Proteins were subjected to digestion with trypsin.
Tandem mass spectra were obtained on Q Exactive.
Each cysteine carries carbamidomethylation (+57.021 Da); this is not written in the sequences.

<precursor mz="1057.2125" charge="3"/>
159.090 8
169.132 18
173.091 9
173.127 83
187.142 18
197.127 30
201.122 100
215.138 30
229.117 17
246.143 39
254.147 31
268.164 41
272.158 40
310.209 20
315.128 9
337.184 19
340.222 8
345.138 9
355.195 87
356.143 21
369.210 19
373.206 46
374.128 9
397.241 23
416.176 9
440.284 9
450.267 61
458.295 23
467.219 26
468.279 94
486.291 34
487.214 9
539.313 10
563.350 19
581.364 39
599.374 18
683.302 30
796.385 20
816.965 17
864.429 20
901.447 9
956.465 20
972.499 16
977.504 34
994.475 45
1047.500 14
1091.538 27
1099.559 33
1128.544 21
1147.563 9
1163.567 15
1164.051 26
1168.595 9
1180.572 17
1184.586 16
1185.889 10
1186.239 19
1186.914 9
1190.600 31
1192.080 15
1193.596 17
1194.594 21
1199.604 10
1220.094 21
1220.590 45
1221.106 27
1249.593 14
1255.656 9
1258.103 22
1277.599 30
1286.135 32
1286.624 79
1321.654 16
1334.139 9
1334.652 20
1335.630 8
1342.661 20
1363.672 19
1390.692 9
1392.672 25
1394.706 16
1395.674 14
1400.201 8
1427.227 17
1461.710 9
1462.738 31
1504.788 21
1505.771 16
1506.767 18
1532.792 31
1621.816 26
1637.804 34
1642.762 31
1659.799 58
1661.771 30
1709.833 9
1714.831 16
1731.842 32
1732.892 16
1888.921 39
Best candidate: TVATLLGGGSDPVISAAPTGAWTHLITDQALN and a sodium ion in place of a proton (+21.982 Da), position not fixed by the fragments - 0.40 or another sequence or form - 0.60
Peak identities: 159.09 [W immonium] | 169.13 [PV-CO internal] | 173.09 [AT internal] | 173.13 [a2] | 187.14 [TL-CO internal] | 197.13 [PV internal] | 201.12 [b2] | 215.14 [TL internal] | 229.12 [y2-NH3] | 246.14 [y2] | 254.15 [b3-H2O] | 272.16 [b3] | 310.21 [PVI internal] | 355.20 [b4-H2O] | 373.21 [b4] | 397.24 [PVIS internal] | 458.30 [a5] | 468.28 [b5-H2O] | 486.29 [b5] | 539.31 [PVISAA internal] | 581.36 [b6-H2O] | 599.37 [b6] | 683.30 [y6] | 796.39 [y7] | 901.45 [y17^2+] | 972.50 [b11] | 1099.56 [y21^2+] | 1147.56 [y10] | 1192.08 [y23-NH3^2+] | 1220.09 [y24-H2O^2+] | 1220.59 [y24-NH3^2+] | 1277.60 [y26-NH3^2+] | 1286.14 [y26^2+] | 1334.14 [y27-NH3^2+] | 1334.65 [y27-NH3^2+ 13C] | 1342.66 [y27^2+] | 1390.69 [y28-NH3^2+] | 1427.23 [b29^2+] | 1461.71 [y13] | 1462.74 [b30^2+] | 1642.76 [y15-NH3] | 1659.80 [y15] | 1888.92 [y18]